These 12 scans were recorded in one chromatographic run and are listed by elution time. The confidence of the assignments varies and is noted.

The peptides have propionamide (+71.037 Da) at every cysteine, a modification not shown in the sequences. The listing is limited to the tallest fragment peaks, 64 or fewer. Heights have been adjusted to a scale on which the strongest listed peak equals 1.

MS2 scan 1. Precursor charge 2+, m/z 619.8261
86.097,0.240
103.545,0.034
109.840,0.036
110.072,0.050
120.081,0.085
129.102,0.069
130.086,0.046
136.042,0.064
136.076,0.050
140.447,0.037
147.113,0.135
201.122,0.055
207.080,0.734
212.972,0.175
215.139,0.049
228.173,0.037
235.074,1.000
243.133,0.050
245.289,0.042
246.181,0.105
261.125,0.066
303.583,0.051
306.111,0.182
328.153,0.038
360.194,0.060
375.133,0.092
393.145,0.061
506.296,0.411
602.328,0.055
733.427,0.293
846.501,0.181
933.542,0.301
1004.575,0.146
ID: M(diox)AASLLNPYVK (prob. 0.85); or none of these (prob. 0.15)
PTMs: dioxidation on M1
Molecular formula: C55H91N13O17S
Calculated monoisotopic mass: 1237.6377 Da
Ions assigned:
m/z 235.074: b2
m/z 207.080: a2
m/z 506.296: y4
m/z 933.542: y8
m/z 733.427: y6
m/z 86.097: immonium L/I
m/z 306.111: b3
m/z 846.501: y7
m/z 1004.575: y9
m/z 147.113: y1
m/z 246.181: y2
m/z 375.133: b4-H2O
m/z 129.102: y1-H2O
m/z 261.125: internal-PY
m/z 136.042: a1
m/z 393.145: b4
m/z 360.194: internal-PYV
m/z 201.122: internal-SL
m/z 136.076: immonium Y
m/z 130.086: y1-NH3
m/z 228.173: y2-H2O

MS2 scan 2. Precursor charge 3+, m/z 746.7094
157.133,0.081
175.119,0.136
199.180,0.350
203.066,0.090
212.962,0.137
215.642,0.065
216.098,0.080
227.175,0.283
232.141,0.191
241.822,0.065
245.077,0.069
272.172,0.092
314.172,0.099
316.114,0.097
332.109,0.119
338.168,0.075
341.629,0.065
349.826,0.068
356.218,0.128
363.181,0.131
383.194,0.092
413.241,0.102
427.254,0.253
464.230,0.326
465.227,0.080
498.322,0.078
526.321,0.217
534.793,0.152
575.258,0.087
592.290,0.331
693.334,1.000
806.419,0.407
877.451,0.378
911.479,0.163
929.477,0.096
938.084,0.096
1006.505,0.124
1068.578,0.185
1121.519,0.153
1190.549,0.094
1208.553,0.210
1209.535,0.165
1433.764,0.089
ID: LLEAVTSQSVSDEAITQTMGR with an M+2 precursor (prob. 0.99)
PTMs: none
Molecular formula: C92H158N26O36S
Calculated monoisotopic mass: 2235.1053 Da
Organism: Bos taurus
Ions assigned:
m/z 693.334: y6
m/z 806.419: y7
m/z 877.451: y8
m/z 199.180: a2
m/z 592.290: y5
m/z 464.230: y4
m/z 227.175: b2
m/z 427.254: b4
m/z 526.321: b5
m/z 1208.553: y11
m/z 232.141: y2
m/z 911.479: b9-H2O
m/z 1121.519: y10
m/z 175.119: y1
m/z 363.181: y3
m/z 356.218: b3
m/z 1006.505: y9
m/z 332.109: internal-SDE
m/z 413.241: internal-LEAV
m/z 314.172: internal-LEA
m/z 316.114: internal-DEA
m/z 929.477: b9
m/z 1190.549: y11-H2O
m/z 203.066: internal-SD
m/z 575.258: y5-NH3
m/z 216.098: internal-SQ
m/z 338.168: y6-H2O++
m/z 245.077: internal-DE

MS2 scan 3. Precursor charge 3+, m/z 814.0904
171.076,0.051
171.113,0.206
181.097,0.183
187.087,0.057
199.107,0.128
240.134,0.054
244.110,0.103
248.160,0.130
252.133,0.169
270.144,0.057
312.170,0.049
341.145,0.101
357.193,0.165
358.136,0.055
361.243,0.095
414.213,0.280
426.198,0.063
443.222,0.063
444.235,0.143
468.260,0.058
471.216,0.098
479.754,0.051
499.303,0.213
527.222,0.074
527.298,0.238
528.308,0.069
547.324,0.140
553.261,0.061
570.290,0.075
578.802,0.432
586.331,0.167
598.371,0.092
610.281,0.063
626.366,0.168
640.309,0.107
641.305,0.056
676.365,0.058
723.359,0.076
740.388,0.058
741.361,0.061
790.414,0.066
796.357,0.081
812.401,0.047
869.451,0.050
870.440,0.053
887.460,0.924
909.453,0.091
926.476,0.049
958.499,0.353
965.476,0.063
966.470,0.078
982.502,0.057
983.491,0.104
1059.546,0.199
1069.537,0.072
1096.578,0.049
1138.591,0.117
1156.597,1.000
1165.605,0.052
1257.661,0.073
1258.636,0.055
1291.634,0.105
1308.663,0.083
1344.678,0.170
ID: GLWGLVN(deam)NAGISTPTAPNEWLTK (prob. 0.60); or GLWGLVNN(deam)AGISTPTAPNEWLTK (prob. 0.35)
Too few site-determining ions to place the modification firmly.
Organism: Bos taurus
Ions assigned (top candidate):
m/z 1156.597: y10
m/z 887.460: y7
m/z 578.802: y10++
m/z 958.499: y8
m/z 414.213: b4
m/z 527.298: b5
m/z 499.303: a5
m/z 171.113: b2
m/z 1059.546: y9
m/z 181.097: internal-TP-H2O
m/z 1344.678: y12
m/z 252.133: internal-PTA-H2O
m/z 626.366: b6
m/z 357.193: b3
m/z 444.235: y7++
m/z 547.324: y4
m/z 248.160: y2
m/z 199.107: internal-TP
m/z 1138.591: y10-H2O
m/z 640.309: internal-PNEWL
m/z 983.491: b10
m/z 244.110: internal-WG
m/z 341.145: internal-PNE
m/z 361.243: y3
m/z 598.371: a6
m/z 909.453: b9-NH3
m/z 966.470: b10-NH3
m/z 570.290: y10-NH3++
m/z 527.222: internal-PNEW
m/z 790.414: y6
m/z 965.476: b10-H2O
m/z 610.281: internal-PTAPNE
m/z 741.361: internal-PNEWLT
m/z 676.365: y5
m/z 270.144: internal-PTA
m/z 358.136: internal-N(deam)NAG
m/z 870.440: y7-NH3
m/z 1165.605: b12-H2O
m/z 479.754: y8++
m/z 869.451: y7-H2O
m/z 1096.578: b11
m/z 926.476: b9

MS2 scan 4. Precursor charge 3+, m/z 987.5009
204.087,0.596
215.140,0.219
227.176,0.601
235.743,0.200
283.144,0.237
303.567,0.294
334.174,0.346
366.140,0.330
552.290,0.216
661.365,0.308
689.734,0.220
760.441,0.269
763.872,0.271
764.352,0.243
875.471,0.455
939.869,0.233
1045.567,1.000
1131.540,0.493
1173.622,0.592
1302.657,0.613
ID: YGLVM(ox)TEAHLPSQTLEQGLDVLEIMR with an M+1 precursor (prob. 0.85); or none of these (prob. 0.15)
PTMs: oxidation on M5
Molecular formula: C129H211N33O42S2
Calculated monoisotopic mass: 2958.4831 Da
Organism: Bos taurus
Ions assigned:
m/z 1045.567: y9
m/z 1302.657: y11
m/z 1173.622: y10
m/z 1131.540: b10
m/z 875.471: y7
m/z 334.174: b3
m/z 661.365: y5
m/z 763.872: b14-H2O++
m/z 760.441: y6
m/z 764.352: b14-NH3++
m/z 215.140: internal-TL

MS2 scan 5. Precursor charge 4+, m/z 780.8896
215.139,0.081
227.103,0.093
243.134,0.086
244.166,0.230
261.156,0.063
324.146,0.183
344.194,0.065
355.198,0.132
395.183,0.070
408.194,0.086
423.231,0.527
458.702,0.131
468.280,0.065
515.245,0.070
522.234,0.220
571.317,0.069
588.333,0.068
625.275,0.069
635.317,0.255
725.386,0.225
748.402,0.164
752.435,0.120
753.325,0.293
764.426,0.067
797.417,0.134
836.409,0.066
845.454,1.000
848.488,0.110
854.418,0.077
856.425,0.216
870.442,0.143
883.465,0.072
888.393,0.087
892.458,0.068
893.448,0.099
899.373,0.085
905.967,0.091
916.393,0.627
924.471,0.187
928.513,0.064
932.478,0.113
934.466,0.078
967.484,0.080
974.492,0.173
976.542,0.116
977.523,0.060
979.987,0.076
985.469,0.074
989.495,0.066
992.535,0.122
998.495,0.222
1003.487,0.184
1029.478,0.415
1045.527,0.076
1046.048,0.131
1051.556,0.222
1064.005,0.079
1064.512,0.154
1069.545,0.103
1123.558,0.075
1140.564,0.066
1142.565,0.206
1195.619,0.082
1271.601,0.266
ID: WHATEQYIIEPEKIQEMFPLLNM(ox)NK with an M+2 precursor (prob. 0.98)
PTMs: oxidation on M23
Molecular formula: C142H216N34O41S2
Calculated monoisotopic mass: 3117.5304 Da
Organism: Bos taurus
Ions assigned:
m/z 845.454: y7
m/z 916.393: b7
m/z 423.231: y7++
m/z 1029.478: b8
m/z 753.325: b6
m/z 1271.601: b10
m/z 635.317: y5
m/z 725.386: internal-PEKIQE
m/z 998.495: b16++
m/z 522.234: y4
m/z 1142.565: b9
m/z 924.471: y15++
m/z 324.146: b2
m/z 748.402: y6
m/z 1064.512: b17++ iso1
m/z 355.198: internal-PEK
m/z 458.702: b7++
m/z 992.535: y8
m/z 932.478: y23+++
m/z 227.103: internal-EP
m/z 408.194: y3
m/z 243.134: internal-IE
m/z 899.373: b7-NH3
m/z 215.139: internal-IE-CO
m/z 1064.005: b17++
m/z 979.987: y16-H2O++
m/z 1045.527: y17++
m/z 1123.558: y9
m/z 515.245: b8++
m/z 395.183: b3
m/z 571.317: y5-CH4SO
m/z 625.275: b5
m/z 989.495: b16-H2O++
m/z 344.194: y3-CH4SO
m/z 468.280: internal-PEKI
m/z 261.156: y2

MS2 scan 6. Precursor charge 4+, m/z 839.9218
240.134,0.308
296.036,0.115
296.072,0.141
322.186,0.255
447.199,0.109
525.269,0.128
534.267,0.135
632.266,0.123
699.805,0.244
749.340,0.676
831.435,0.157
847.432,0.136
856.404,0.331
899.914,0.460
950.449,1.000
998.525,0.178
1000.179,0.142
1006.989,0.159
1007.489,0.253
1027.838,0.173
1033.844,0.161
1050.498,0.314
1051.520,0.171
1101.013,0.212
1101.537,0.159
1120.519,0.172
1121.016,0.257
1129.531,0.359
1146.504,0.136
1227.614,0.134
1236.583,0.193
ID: ASVPIIM(ox)GVNVGTSITSTLVSMAQSGDRDEFR with an M+2 precursor (prob. 0.70); or ASVPIIM(ox)GVN(deam)VGTSITSTLVSMAQSGDRDEFR with an M+1 precursor (prob. 0.20)
Either deamidation, or the instrument picked a heavier isotope.
Organism: Bos taurus
Ions assigned (top candidate):
m/z 950.449: y17++
m/z 749.340: y13++
m/z 899.914: y16++
m/z 1129.531: y21++
m/z 856.404: y15++
m/z 1050.498: y19++
m/z 240.134: b3-H2O
m/z 1121.016: y21-NH3++
m/z 322.186: y2
m/z 1007.489: y18++ iso1
m/z 699.805: y12++
m/z 1101.013: y20++
m/z 998.525: b10
m/z 1120.519: y21-H2O++
m/z 1006.989: y18++

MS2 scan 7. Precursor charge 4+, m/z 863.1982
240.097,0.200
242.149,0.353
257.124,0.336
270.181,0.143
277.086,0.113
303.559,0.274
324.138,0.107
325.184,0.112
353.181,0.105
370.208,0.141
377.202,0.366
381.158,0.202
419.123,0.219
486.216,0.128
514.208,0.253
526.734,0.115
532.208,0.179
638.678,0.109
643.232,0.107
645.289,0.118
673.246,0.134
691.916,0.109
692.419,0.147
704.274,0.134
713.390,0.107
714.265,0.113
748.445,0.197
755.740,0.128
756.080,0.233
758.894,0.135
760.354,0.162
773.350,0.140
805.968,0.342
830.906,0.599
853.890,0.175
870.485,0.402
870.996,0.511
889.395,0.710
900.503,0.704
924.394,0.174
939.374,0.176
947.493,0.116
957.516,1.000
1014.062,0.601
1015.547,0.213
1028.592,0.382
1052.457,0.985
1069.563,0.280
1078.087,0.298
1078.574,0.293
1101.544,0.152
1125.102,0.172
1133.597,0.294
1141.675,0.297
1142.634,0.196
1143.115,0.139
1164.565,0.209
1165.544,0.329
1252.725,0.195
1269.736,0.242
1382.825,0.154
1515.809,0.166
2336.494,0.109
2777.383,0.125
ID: ILQM(ox)EEEYIQQLCEDIIQLKPDVVITEK with an M+2 precursor (prob. 0.98)
PTMs: oxidation on M4
Molecular formula: C152H251N35O51S2
Calculated monoisotopic mass: 3446.7565 Da
Organism: Bos taurus
Ions assigned:
m/z 957.516: y16++
m/z 1052.457: b8
m/z 889.395: b7
m/z 900.503: y8
m/z 1014.062: y17++
m/z 870.485: y15++
m/z 1028.592: y9
m/z 377.202: y3
m/z 242.149: internal-LQ
m/z 805.968: y14++
m/z 257.124: internal-QQ
m/z 1165.544: b9
m/z 1078.087: y18++
m/z 1141.675: y10
m/z 1133.597: y19-NH3++
m/z 1069.563: y18-NH3++
m/z 1269.736: y11
m/z 419.123: internal-CED
m/z 1252.725: y11-NH3
m/z 532.208: internal-LCED
m/z 760.354: b6
m/z 1382.825: y12
m/z 1101.544: b9-CH4SO
m/z 692.419: y12++ iso1
m/z 370.208: internal-IQQ
m/z 277.086: internal-M(ox)E
m/z 691.916: y12++
m/z 638.678: y16+++

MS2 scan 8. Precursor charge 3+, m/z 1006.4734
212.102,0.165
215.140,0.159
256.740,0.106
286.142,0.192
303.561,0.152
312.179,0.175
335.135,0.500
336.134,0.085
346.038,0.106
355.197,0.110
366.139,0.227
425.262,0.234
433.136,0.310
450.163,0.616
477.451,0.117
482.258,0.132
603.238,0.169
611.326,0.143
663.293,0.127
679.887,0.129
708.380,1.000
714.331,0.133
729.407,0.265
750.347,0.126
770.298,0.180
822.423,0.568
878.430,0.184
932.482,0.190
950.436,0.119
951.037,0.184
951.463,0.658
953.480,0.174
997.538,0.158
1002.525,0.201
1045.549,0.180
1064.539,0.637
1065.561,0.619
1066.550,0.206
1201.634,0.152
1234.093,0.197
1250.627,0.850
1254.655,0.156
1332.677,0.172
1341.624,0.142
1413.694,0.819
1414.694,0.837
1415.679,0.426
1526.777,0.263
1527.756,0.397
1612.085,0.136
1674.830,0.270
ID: NGYDVAVDYSEQFIYWLENPGEIHR with an M+3 precursor (prob. 0.95)
PTMs: none
Molecular formula: C138H192N34O43
Calculated monoisotopic mass: 3013.3883 Da
Organism: Bos taurus
Ions assigned:
m/z 708.380: y6
m/z 1250.627: y10
m/z 1414.694: y11 iso1
m/z 1413.694: y11
m/z 951.463: y8
m/z 1064.539: y9
m/z 450.163: b4
m/z 822.423: y7
m/z 335.135: b3
m/z 433.136: b4-NH3
m/z 1526.777: y12
m/z 425.262: y3
m/z 286.142: internal-DVA
m/z 312.179: y2
m/z 603.238: b6-NH3
m/z 212.102: internal-NP
m/z 611.326: y5

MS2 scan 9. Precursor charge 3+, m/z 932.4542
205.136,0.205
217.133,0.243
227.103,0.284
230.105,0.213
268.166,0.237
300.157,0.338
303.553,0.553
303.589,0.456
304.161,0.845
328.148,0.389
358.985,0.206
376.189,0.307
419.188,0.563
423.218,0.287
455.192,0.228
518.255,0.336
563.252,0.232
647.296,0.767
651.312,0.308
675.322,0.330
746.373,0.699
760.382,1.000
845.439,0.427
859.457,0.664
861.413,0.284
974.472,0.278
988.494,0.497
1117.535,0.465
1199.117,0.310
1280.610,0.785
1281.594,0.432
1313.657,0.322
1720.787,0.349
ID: ADLFDLAVPMPETLYEEVLEVDER with an M+2 precursor (prob. 0.99)
PTMs: none
Molecular formula: C125H193N27O43S
Calculated monoisotopic mass: 2792.3466 Da
Organism: Bos taurus
Ions assigned:
m/z 760.382: y6
m/z 304.161: y2
m/z 1280.610: y10
m/z 647.296: y5
m/z 746.373: b7
m/z 859.457: y7
m/z 419.188: y3
m/z 988.494: y8
m/z 1117.535: y9
m/z 845.439: b8
m/z 328.148: internal-PET
m/z 300.157: b3
m/z 518.255: y4
m/z 227.103: internal-PE
m/z 268.166: internal-AVP
m/z 455.192: internal-PMPE

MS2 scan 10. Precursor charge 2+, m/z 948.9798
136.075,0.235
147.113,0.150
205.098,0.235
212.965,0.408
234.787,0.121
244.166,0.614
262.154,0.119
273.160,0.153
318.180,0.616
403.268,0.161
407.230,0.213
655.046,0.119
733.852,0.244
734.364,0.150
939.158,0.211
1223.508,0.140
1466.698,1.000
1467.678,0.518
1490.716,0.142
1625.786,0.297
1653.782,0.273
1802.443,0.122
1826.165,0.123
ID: FGLIPEEFFQFLYPK with a sodium ion in place of a proton (+21.982 Da); the site is not settled (prob. 0.30); or FGLLPEEFFQFLYPK and a sodium ion in place of a proton (+21.982 Da), position not fixed by the fragments (prob. 0.10); or none of these (prob. 0.60)
Leucine and isoleucine cannot be told apart here.
Ions assigned (top candidate):
m/z 1466.698: y11
m/z 318.180: b3
m/z 244.166: y2
m/z 1653.782: b13
m/z 733.852: y11++
m/z 205.098: b2
m/z 136.075: immonium Y
m/z 407.230: y3
m/z 147.113: y1

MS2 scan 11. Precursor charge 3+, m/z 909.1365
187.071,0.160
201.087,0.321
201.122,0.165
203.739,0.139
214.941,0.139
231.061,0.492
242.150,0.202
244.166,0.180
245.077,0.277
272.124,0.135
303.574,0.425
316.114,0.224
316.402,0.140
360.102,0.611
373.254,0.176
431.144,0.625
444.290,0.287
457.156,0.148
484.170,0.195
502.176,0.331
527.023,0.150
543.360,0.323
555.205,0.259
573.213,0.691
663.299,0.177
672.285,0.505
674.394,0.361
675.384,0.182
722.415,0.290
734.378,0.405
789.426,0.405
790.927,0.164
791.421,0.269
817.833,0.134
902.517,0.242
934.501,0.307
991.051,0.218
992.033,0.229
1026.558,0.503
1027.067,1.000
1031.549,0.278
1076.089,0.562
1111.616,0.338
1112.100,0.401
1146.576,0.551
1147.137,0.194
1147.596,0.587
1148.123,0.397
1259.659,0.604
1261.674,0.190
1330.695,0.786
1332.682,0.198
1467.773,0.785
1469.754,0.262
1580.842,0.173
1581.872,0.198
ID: DDEAAAVALSSLIHALDELDMVAVVR with an M+2 precursor (prob. 0.99)
PTMs: none
Molecular formula: C117H195N31O41S
Calculated monoisotopic mass: 2722.3847 Da
Organism: Bos taurus
Ions assigned:
m/z 1027.067: y19++ iso1
m/z 1330.695: y12
m/z 1467.773: y13
m/z 573.213: b6
m/z 431.144: b4
m/z 360.102: b3
m/z 1259.659: y11
m/z 1076.089: y20++
m/z 1146.576: y10
m/z 672.285: b7
m/z 1026.558: y19++
m/z 231.061: b2
m/z 789.426: y7
m/z 734.378: y13++
m/z 674.394: y6
m/z 1111.616: y21++
m/z 502.176: b5
m/z 543.360: y5
m/z 201.087: internal-EA
m/z 934.501: y17++
m/z 444.290: y4
m/z 1031.549: y9
m/z 245.077: internal-DE
m/z 555.205: b6-H2O
m/z 902.517: y8
m/z 316.114: internal-DEA
m/z 991.051: y18++
m/z 242.150: internal-AAV
m/z 484.170: b5-H2O
m/z 1147.137: y22++
m/z 373.254: y3
m/z 1580.842: y14
m/z 201.122: internal-LS
m/z 790.927: y14++
m/z 272.124: internal-EAA

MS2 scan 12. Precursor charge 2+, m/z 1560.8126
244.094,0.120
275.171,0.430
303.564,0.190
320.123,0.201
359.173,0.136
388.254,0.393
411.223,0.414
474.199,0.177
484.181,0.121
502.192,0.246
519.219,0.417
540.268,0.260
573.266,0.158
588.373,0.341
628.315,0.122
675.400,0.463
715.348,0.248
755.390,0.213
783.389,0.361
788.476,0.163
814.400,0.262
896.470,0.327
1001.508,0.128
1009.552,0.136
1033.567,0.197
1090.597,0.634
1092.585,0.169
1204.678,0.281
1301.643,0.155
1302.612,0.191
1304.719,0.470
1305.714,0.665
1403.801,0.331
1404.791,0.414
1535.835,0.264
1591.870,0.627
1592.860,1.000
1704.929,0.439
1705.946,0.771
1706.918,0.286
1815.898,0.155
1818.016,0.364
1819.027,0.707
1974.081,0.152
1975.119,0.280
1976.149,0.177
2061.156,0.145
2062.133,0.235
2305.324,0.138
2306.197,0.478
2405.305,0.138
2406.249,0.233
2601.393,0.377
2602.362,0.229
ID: GFDQAPVVDESGVILGMVTLGNMLSSLLAGK with an M+2 precursor (prob. 0.99)
PTMs: none
Molecular formula: C137H228N34O44S2
Calculated monoisotopic mass: 3117.6090 Da
Organism: Bos taurus
Ions assigned:
m/z 1592.860: y16 iso1
m/z 1705.946: y17 iso1
m/z 1819.027: y18 iso1
m/z 1305.714: y13 iso1
m/z 1090.597: y11
m/z 1591.870: y16
m/z 1304.719: y13
m/z 675.400: y7
m/z 1704.929: y17
m/z 275.171: y3
m/z 519.219: b5
m/z 411.223: internal-PVVD
m/z 388.254: y4
m/z 1818.016: y18
m/z 588.373: y6
m/z 1403.801: y14
m/z 814.400: b8
m/z 540.268: internal-PVVDE
m/z 715.348: b7
m/z 502.192: b5-NH3
m/z 320.123: b3
m/z 1033.567: y10
m/z 788.476: y8
m/z 1974.081: y20
m/z 2061.156: y21
m/z 359.173: internal-NML

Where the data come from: The sample under study is from Bos taurus. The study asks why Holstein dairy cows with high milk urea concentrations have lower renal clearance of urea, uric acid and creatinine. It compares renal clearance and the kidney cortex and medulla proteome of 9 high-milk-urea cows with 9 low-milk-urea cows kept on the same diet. Conditions of this sample: strain: German Holstein; material: kidney cortex and medulla; medium: total mixed ration, 15% crude protein. Proteins were cut into peptides with trypsin. Instrument for these spectra: Q Exactive HF.